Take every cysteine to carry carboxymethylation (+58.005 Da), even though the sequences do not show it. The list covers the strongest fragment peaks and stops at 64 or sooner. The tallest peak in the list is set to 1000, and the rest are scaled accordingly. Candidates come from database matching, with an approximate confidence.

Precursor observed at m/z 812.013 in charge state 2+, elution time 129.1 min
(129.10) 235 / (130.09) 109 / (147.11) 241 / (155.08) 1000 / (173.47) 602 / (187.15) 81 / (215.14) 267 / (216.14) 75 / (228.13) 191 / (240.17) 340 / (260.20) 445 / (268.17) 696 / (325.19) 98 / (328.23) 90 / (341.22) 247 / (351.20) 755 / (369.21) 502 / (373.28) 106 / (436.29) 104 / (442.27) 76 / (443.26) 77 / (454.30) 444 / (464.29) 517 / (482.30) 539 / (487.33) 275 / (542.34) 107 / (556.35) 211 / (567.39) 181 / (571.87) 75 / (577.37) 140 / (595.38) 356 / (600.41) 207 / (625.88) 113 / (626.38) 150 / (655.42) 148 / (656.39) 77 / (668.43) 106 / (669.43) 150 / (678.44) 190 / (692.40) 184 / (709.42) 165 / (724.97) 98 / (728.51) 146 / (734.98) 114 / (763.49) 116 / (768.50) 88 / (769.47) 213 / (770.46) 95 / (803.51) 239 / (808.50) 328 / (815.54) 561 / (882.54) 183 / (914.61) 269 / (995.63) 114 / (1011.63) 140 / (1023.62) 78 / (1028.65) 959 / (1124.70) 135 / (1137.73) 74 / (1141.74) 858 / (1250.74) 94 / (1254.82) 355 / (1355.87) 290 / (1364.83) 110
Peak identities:
  129.10 y1-H2O
  130.09 y1-NH3
  147.11 y1
  155.08 b2
  187.15 int. IT-CO
  215.14 int. IT
  216.14 int. SK
  228.13 int. LN
  240.17 a3
  260.20 y2
  268.17 b3
  328.23 int. ITL
  341.22 a4
  351.20 b4-H2O
  369.21 b4
  373.28 y3
  442.27 int. TLLN
  443.26 int. SKLN
  454.30 a5
  464.29 b5-H2O
  482.30 b5
  487.33 y4
  567.39 a6
  577.37 b6-H2O
  595.38 b6
  600.41 y5
  625.88 b12++
  626.38 b12++ 13C
  669.43 y12-H2O++
  678.44 y12++
  692.40 b7-NH3
  709.42 b7
  728.51 y6
  734.98 y13++
  763.49 y14++
  803.51 p-NH3++
  808.50 b8
  815.54 y7
  914.61 y8
  995.63 a10
  1011.63 y9-NH3
  1023.62 b10
  1028.65 y9
  1124.70 y10-NH3
  1141.74 y10
  1250.74 b12
  1254.82 y11
  1355.87 y12
Possible peptides:
- PGITLLNVSKLNILK [99%]
Elemental formula: C75H135N19O20
Monoisotopic mass: 1622.0131 Da
Bond coverage: 14 of 14
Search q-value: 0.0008
Protein's organism: Homo sapiens
Precursor neutral mass: 1622.011 Da
Specificity: one end was not made by the enzyme

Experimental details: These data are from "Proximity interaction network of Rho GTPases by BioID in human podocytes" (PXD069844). In terms of species, the sample is from Homo sapiens. The sample: material: immortalized podocytes, streptavidin pulldown. Digest: trypsin. MS used: Orbitrap Fusion.